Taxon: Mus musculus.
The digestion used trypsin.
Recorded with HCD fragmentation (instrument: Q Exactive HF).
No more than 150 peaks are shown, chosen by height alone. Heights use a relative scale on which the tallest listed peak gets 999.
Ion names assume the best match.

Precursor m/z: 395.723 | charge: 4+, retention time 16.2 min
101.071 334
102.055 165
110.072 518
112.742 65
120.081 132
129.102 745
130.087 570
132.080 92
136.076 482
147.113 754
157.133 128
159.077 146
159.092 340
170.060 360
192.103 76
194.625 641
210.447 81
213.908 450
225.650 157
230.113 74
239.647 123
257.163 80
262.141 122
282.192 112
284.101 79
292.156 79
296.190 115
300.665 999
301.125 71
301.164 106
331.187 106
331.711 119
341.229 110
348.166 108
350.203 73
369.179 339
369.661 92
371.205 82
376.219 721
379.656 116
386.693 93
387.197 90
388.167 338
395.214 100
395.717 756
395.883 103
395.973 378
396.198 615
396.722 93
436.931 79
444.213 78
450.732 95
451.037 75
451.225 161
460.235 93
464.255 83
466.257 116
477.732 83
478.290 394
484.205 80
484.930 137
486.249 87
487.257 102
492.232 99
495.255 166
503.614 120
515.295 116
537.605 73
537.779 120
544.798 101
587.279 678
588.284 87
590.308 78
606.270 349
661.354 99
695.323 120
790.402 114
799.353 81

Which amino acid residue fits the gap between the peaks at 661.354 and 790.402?
They sit 129.048 apart, and that matches glutamate (E) (residue mass 129.043).

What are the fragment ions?
y1 +K = 147.11, y6 = 661.35, y6++ = 331.19, y7 +E = 790.40, y9++ +AQ = 495.26, y13+++ = 503.61, b3 +AIR = 341.23, b4 +H = 478.29, b4++ = 239.65, b5++ +L = 296.19, b6++ +A = 331.71, y1-H2O = 129.10, y1-NH3 = 130.09, y8-H2O++ = 450.73, y8-NH3++ = 451.23, y9-H2O++ = 486.25, b9-NH3++ = 487.26, a2 = 157.13, Q immonium = 101.07, E immonium = 102.06, H immonium = 110.07

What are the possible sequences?
#1 AIRHLAQEAREGTK 0.99

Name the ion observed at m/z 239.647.
m/z 239.647 is assigned as b4++, that is, the first 4 residues (AIRH), charge 2+.

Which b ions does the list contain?
b3, b4, b5 and b6.